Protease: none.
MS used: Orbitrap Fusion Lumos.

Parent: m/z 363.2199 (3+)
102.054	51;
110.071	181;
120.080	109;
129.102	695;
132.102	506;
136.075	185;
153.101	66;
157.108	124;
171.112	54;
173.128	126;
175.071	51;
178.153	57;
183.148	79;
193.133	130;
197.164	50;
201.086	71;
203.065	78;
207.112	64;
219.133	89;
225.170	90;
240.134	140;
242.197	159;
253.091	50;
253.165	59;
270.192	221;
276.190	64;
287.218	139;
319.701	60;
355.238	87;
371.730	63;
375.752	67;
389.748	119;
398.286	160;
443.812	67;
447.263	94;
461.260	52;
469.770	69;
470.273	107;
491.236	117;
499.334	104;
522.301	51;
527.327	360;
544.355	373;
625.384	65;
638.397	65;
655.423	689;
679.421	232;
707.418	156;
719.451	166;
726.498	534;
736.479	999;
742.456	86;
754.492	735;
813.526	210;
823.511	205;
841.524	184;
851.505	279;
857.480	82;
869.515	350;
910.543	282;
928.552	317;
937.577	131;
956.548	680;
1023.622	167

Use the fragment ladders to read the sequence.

Precursor record: m/z 363.2199 | charge 3+ | neutral mass 1086.638 Da.

b series, N-terminal end first, starting from the mass of a proton (1.007):
b2 270.192: +269.185 = a gap, perhaps L/I + R
b3 398.286: +128.094 = K
b4 527.327: +129.041 = E
b5 655.423: +128.096 = K
b6 754.492: +99.069 = V
b7 869.515: +115.023 = D
b8 956.548: +87.033 = S
From the last b ion to the whole peptide (MH+ - H2O): 113.09 = L/I

Partial sequence: <269.185>KEKVDSL. Any L could be I.

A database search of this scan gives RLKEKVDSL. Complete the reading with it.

269.185: RL, 269.185 by calculation
Total: 1086.640 Da calculated, 1086.638 Da from the precursor.

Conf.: near certain
Assignments: 102.05 [imm E], 132.10 [y(1)], 175.07 [internal DS-CO], 203.07 [internal DS], 219.13 [y(2)], 242.20 [a(2)], 253.17 [b(2)-NH3], 270.19 [b(2)], 319.70 [b(5)-NH3++], 398.29 [b(3)], 469.77 [b(8)-H2O++], 499.33 [a(4)], 527.33 [b(4)], 638.40 [b(5)-NH3], 655.42 [b(5)], 726.50 [a(6)], 736.48 [b(6)-H2O], 754.49 [b(6)], 841.52 [a(7)], 851.51 [b(7)-H2O], 869.52 [b(7)], 928.55 [a(8)], 956.55 [b(8)]